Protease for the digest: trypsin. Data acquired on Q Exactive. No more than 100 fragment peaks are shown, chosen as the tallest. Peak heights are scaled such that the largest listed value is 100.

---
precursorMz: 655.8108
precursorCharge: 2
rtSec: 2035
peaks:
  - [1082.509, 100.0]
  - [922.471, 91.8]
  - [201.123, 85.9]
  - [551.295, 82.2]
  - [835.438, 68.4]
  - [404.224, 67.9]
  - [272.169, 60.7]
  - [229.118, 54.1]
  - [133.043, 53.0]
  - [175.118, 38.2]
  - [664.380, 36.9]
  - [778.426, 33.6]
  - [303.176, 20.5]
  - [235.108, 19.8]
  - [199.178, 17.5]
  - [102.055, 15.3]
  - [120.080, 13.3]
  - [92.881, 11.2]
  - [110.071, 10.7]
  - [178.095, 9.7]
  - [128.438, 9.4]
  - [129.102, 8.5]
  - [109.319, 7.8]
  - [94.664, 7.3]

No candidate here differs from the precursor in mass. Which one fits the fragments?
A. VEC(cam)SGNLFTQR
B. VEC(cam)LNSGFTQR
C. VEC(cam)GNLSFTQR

Choice A, VEC(cam)SGNLFTQR.

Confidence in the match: 99%
Fragment annotation:
ion	m/z
immonium E	102.055
immonium F	120.080
immonium C(cam)	133.043
y1	175.118
a2	201.123
b2	229.118
y2	303.176
y3	404.224
y4	551.295
y5	664.380
y6	778.426
y7	835.438
y8	922.471
y9	1082.509